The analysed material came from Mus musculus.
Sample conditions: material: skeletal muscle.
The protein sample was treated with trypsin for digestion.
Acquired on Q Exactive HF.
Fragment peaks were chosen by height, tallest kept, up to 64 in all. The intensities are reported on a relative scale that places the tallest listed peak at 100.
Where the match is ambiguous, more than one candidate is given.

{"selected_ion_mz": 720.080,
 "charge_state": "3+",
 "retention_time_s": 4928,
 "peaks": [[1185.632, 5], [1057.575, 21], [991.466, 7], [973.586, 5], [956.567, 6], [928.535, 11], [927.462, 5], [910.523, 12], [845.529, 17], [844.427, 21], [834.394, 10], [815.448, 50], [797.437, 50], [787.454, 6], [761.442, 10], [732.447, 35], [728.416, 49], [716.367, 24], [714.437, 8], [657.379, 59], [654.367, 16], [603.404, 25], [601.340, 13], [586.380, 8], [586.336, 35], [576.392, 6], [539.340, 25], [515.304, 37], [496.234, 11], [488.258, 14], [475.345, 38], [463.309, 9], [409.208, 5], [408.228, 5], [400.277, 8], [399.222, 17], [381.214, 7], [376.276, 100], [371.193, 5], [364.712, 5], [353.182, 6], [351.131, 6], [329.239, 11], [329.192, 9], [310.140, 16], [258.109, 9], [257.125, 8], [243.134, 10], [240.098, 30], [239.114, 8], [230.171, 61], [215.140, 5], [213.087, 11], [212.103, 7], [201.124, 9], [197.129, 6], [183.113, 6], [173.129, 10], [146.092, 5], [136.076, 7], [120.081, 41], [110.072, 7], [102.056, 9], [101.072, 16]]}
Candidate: [TMT6plex]-VADAAASLEQQLEQVK[TMT6plex], 99%
Molecular formula: C88[13C]8H162N22[15N]2O31
Theoretical neutral mass: 2157.2047 Da
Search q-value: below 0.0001
From protein: Golgin subfamily A member 3 (Golga3, P55937)
Protein positions: 683-698
Observed mass: 2157.218 Da
Fragment matches:
m/z 376.276: y1
m/z 475.345: y2
m/z 603.404: y3
m/z 732.447: y4
m/z 845.529: y5
m/z 973.586: y6
m/z 329.239: b1
m/z 400.277: b2
m/z 515.304: b3
m/z 586.336: b4
m/z 657.379: b5
m/z 728.416: b6
m/z 815.448: b7
m/z 928.535: b8
m/z 1057.575: b9
m/z 1185.632: b10
m/z 586.380: y3-NH3
m/z 714.437: y4-H2O
m/z 956.567: y6-NH3
m/z 797.437: b7-H2O
m/z 910.523: b8-H2O
m/z 787.454: a7
m/z 173.129: SL-CO internal
m/z 183.113: SL-H2O internal
m/z 201.124: SL internal
m/z 215.140: LE-CO internal
m/z 240.098: EQ-H2O internal
m/z 243.134: LE internal
m/z 257.125: QQ internal
m/z 258.109: EQ internal
m/z 353.182: LEQ-H2O internal
m/z 371.193: LEQ internal
m/z 101.072: imm Q
m/z 102.056: imm E
m/z 230.171: tag ion
Probably mixed in: [TMT6plex]-EEIDQM[Oxidation]FAAFPPDVTGNLDYK[TMT6plex] (4+), giving b2 488.258, y2 539.340, b3 601.340, y3 654.367, b4 716.367, b5 844.427, b6 991.466